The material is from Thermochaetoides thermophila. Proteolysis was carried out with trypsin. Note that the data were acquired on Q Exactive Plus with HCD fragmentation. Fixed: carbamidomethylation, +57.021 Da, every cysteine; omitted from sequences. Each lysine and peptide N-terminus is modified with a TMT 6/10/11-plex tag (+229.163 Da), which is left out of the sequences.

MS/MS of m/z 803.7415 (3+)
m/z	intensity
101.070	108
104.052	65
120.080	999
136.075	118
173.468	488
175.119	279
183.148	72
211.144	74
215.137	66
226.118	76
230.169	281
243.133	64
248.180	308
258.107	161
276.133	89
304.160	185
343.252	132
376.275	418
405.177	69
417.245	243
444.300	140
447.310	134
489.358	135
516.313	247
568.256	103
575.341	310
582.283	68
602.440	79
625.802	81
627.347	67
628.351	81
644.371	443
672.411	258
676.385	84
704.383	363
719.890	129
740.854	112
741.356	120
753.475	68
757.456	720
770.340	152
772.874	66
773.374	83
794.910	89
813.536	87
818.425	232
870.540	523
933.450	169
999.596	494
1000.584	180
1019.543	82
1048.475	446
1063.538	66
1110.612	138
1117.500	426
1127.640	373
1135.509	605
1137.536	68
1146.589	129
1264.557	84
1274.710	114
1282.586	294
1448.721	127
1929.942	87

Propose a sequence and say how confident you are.
LTMENDDSFQELLQVLER
Est. probability: 99%
Other candidates: none found

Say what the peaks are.
120.080	F immonium
757.456	y6
1135.509	b8
870.540	y7
1048.475	b7
644.371	y5
1117.500	b8-H2O
1127.640	y9
704.383	b4
575.341	b3
1282.586	b9
230.169	intact tag
175.119	y1
516.313	y4
417.245	y3
818.425	b5
304.160	y2
933.450	b6
258.107	int QE
444.300	b2
1110.612	y9-NH3
343.252	b1
1274.710	y10
101.070	Q immonium
276.133	int FQ
1264.557	b9-H2O
676.385	a4
405.177	int FQE
627.347	y5-NH3
215.137	int EL-CO
104.052	M immonium
243.133	int EL

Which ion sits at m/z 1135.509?
At m/z 1135.509 the ion is b8, which denotes the first 8 residues (LTMENDDS), charge 1+.

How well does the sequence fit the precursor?
Error in ppm: -2.9 (calculated m/z 803.7438).

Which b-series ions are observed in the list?
b1, b2, b3, b4, b5, b6, b7, b8 and b9.